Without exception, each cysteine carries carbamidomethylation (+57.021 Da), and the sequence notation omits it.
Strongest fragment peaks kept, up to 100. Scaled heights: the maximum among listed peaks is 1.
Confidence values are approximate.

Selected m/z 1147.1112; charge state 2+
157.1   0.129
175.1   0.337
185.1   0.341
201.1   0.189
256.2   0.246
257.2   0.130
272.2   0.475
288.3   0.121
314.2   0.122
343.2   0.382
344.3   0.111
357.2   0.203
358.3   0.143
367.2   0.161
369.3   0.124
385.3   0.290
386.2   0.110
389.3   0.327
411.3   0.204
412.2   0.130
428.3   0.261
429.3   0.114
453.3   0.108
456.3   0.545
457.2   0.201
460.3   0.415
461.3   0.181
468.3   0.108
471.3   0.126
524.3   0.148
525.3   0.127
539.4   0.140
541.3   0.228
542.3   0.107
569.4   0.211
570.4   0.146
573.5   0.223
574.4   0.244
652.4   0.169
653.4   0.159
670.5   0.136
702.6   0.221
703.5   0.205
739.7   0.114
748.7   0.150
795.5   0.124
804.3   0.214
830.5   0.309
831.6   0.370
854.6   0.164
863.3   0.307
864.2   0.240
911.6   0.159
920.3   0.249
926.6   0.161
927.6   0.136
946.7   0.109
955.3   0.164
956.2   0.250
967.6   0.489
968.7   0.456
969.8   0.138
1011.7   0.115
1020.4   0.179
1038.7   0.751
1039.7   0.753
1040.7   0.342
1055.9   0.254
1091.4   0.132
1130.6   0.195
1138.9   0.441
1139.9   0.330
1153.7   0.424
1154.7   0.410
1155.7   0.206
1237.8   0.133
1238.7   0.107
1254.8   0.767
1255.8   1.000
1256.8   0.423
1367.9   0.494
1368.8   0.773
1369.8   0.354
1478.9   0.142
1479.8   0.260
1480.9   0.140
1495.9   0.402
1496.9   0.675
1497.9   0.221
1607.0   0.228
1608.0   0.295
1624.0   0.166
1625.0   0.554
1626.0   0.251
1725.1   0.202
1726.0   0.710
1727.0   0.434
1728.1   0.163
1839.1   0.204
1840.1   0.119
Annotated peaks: 1255.8 [b12]; 1254.8 [y11]; 1039.7 [b10]; 1038.7 [y9]; 456.3 [b5]; 1367.9 [y12]; 967.6 [y8]; 1153.7 [y10]; 1256.8 [b12 iso1]; 460.3 [y4]; 1495.9 [y13]; 1040.7 [b10 iso1]; 185.1 [b2]; 175.1 [y1]; 389.3 [y3]; 830.5 [y7]; 863.3 [y15^2]; 385.3 [b4]; 428.3 [a5]; 256.2 [b3]; 573.5 [y5]; 702.6 [y6]; 569.4 [b6]; 1725.1 [y15]; 457.2 [b5 iso1]; 652.4 [b7-H2O]; 1624.0 [y14]; 955.3 [y17^2]; 367.2 [b4-H2O]; 926.6 [b9]; 748.7 [y13^2]; 1478.9 [y13-NH3]; 670.5 [b7]; 1237.8 [b12-H2O or y11-NH3]; 288.3 [y2]; 1011.7 [a10]
Plausible peptides:
  LAAEALTQQLTDAHQEIATLR (99%)
Error: +0.2 ppm
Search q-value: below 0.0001

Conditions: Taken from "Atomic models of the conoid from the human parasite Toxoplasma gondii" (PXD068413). The sample originates from Toxoplasma gondii. Peptides were produced with trypsin as the protease. What were the spectra measured on? Orbitrap Eclipse. Expect fragment mass errors of up to 0.5 m/z.